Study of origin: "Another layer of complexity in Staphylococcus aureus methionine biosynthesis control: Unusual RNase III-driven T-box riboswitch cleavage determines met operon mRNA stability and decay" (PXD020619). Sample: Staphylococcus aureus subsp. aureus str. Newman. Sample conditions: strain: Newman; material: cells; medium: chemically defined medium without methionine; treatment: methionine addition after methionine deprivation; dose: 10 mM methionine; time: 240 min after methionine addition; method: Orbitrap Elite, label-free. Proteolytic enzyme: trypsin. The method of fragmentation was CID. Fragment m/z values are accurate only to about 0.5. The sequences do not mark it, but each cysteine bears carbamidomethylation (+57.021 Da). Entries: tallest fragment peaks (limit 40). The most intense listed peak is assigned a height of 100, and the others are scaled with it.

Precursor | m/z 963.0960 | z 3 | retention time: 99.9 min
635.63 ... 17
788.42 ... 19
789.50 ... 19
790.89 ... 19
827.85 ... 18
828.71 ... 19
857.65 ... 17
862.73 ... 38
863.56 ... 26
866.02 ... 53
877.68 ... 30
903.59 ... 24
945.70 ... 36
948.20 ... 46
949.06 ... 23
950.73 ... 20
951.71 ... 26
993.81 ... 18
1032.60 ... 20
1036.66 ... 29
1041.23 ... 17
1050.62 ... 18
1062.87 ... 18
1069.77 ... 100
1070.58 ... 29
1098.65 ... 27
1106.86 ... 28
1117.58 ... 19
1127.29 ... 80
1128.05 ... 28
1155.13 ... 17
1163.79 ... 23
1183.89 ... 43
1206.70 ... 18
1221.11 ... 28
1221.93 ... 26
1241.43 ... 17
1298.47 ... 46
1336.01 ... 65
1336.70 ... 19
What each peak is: 788.42 (y7+), 903.59 (y8+ +D), 1032.60 (y9+ +E), 857.65 (y14++), 1041.23 (y17++ +FGY), 1069.77 (y18++ +G), 1127.29 (y19++ +D), 1183.89 (y20++ +I), 1241.43 (y21++ +D), 827.85 (y21+++), 1298.47 (y22++ +N), 866.02 (y22+++), 1050.62 (b17++), 1106.86 (b18++ +I), 1163.79 (b19++ +L), 1221.11 (b20++ +D), 1336.01 (b22++ +ND), 789.50 (y20+++ or b7-H2O+)
Best match: YENDIDGFGYKWETHEDILDNDAK
Estimated confidence: 0.99
Precursor mass error: +1.4 ppm | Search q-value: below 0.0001 | From protein: Hit-family protein involved in cell-cycle regulation (NWMN_1729, A0A0H3K8Y9) | Position in protein: 106-129 | Measured neutral mass: 2886.266 Da | Residues whose order the peaks leave open: Y1-E2, F8-Y10, K11-H15, N21-D22, A23-K24